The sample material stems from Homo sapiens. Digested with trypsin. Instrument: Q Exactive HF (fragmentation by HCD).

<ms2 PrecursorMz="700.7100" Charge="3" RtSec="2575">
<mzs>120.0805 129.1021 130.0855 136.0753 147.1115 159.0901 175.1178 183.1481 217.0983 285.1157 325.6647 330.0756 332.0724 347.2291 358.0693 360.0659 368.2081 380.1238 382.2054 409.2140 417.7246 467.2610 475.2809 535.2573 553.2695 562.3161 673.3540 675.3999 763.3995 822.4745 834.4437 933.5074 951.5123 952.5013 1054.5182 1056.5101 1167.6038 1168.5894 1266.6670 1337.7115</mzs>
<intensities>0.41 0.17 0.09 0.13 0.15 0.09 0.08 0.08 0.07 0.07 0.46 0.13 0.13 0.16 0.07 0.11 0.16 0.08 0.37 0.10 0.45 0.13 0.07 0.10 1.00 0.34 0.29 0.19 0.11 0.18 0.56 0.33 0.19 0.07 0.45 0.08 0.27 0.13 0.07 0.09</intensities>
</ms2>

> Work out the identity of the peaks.
* 120.0805 = Imm-F
* 129.1021 = y1-H2O
* 130.0855 = y1-NH3
* 147.1115 = y1
* 217.0983 = LC internal
* 325.6647 = b6++
* 347.2291 = y3
* 380.1238 = CEF internal
* 382.2054 = b7++
* 409.2140 = b8-NH3++
* 417.7246 = b8++
* 467.2610 = b9++
* 475.2809 = y4
* 535.2573 = b5-H2O
* 553.2695 = b5
* 562.3161 = y5
* 675.3999 = y6
* 763.3995 = b7
* 822.4745 = y7
* 834.4437 = b8
* 933.5074 = b9
* 951.5123 = y8
* 1054.5182 = y9
* 1167.6038 = y10
* 1266.6670 = y11
* 1337.7115 = y12

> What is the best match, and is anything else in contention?
HSITNPLAVLCEFISQSIK
Estimated probability: 99%

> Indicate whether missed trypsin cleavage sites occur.
Zero missed sites.